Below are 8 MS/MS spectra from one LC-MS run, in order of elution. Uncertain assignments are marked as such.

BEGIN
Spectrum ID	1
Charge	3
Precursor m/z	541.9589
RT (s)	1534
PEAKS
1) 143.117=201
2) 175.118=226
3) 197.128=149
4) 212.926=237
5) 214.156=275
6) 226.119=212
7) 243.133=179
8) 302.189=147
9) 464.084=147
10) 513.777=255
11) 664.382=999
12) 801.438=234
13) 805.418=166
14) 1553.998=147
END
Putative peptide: EILQNPQHPYTKR
Probability correct: 0.70
Competing matches: QILENPQHPYTKR 0.20
The evidence is split between these peptides.
Annotated peaks, taking the likeliest candidate:
664.382 y5
513.777 y8++
801.438 y6
175.118 y1
226.119 int PQ
243.133 b2
805.418 b7-H2O

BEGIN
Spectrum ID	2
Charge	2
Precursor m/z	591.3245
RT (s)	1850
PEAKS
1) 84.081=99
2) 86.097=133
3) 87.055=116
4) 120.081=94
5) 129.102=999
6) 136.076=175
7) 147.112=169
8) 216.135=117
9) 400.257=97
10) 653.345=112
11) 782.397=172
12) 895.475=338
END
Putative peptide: ASKLEYETIK
Probability correct: 0.90
Elemental formula: C53H88N12O18 | Precursor mass error: +0.4 ppm | Cleavages seen: 4 of 9 | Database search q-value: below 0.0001
Annotated peaks:
129.102 y1-H2O
895.475 y7
136.076 Imm-Y
782.397 y6
147.112 y1
86.097 Imm-L/I
216.135 int SK
653.345 y5
84.081 Imm-K-NH3
400.257 b4

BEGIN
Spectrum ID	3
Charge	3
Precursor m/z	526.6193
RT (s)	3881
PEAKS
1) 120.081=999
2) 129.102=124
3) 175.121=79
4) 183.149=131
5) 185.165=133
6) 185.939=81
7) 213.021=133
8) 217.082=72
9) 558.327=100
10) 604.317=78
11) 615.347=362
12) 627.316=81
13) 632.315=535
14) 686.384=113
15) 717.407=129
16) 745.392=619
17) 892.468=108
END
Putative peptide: RPSGSFIFAGPTGVGK
Probability correct: 0.90
Elemental formula: C72H112N20O20 | Precursor mass error: -0.1 ppm | Cleavages seen: 4 of 15 | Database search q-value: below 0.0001
Annotated peaks:
120.081 Imm-F
632.315 b6
615.347 y7
129.102 y1-H2O
686.384 y8
892.468 b8
558.327 y6
604.317 a6

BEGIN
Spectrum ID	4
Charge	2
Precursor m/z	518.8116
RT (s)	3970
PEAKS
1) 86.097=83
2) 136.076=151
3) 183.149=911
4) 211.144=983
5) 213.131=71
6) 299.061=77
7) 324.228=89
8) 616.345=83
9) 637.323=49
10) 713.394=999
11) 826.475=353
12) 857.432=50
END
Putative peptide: PILPSISGPR
Probability correct: 0.90
Elemental formula: C47H81N13O13 | Precursor mass error: +0.9 ppm | Cleavages seen: 3 of 9 | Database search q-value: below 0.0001
Annotated peaks:
713.394 y7
211.144 b2
183.149 a2
826.475 y8
324.228 b3
86.097 Imm-L/I
616.345 y6

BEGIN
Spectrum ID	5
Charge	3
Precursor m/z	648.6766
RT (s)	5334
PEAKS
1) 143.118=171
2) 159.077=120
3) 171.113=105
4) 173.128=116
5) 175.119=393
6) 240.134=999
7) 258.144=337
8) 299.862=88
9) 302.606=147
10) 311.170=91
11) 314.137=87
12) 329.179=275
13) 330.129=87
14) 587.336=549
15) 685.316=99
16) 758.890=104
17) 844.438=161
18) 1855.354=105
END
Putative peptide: GTVAVDDIATTVVDAANRR
Probability correct: 0.90
Elemental formula: C80H138N26O30 | Precursor mass error: +0.4 ppm | Cleavages seen: 6 of 18 | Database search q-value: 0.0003
Annotated peaks:
240.134 b3-H2O
587.336 y5
175.119 y1
258.144 b3
329.179 b4
143.118 int VA-CO
159.077 b2
171.113 int VA
758.890 y14++
311.170 b4-H2O
330.129 int VDD

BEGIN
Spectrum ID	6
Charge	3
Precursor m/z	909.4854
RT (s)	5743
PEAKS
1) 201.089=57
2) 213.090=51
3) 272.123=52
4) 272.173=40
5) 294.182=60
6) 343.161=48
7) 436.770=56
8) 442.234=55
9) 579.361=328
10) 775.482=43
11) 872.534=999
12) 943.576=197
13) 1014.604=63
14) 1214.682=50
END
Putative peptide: LTGSTPVISNEEAAAAAEAAPPVPPLPR
Probability correct: 0.90
Elemental formula: C120H196N32O40 | Precursor mass error: +2.1 ppm | Cleavages seen: 7 of 27 | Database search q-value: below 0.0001
Annotated peaks:
872.534 y8
579.361 y5
943.576 y9
1014.604 y10
294.182 int PPV
201.089 int EA
436.770 y8++
442.234 b5-H2O
272.123 int EAA
1214.682 y12
343.161 int GSTP
775.482 y7
272.173 y2

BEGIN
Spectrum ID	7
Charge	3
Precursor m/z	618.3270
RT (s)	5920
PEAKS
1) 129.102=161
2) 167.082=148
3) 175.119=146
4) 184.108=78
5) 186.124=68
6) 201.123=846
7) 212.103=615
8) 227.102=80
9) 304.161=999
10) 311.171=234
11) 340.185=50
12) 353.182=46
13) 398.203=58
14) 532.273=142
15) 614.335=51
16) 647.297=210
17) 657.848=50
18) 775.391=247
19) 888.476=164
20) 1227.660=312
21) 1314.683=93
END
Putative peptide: DLPNVSPELLKDLDER
Probability correct: 0.99
Elemental formula: C80H133N21O29 | Precursor mass error: +0.7 ppm | Cleavages seen: 8 of 15 | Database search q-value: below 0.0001
Annotated peaks:
304.161 y2
201.123 a2
212.103 int PN
1227.660 y10
775.391 y6
311.171 int PNV
647.297 y5
888.476 y7
175.119 y1
532.273 y4
1314.683 y11
227.102 int PE
184.108 int PN-CO
398.203 int PNVS
614.335 y10++
657.848 y11++
340.185 int PEL

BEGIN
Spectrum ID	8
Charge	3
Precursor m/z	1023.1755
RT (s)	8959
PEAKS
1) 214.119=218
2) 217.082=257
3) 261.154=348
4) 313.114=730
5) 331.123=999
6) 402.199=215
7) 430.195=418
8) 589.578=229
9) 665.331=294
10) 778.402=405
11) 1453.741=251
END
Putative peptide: DTNVLDDATVAELEKQTDAFILEFQGGK
Probability correct: 0.90
Elemental formula: C134H211N33O49 | Precursor mass error: +0.4 ppm | Cleavages seen: 7 of 27 | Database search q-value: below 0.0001
Annotated peaks:
331.123 b3
313.114 b3-H2O
430.195 b4
778.402 y7
261.154 y3
665.331 y6
217.082 b2
1453.741 y13
214.119 int NV
402.199 a4

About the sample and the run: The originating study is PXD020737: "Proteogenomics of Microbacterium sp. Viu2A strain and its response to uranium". The sample under study is from Microbacterium sp. Enzyme used for proteolysis: trypsin. Which instrument? Q Exactive HF.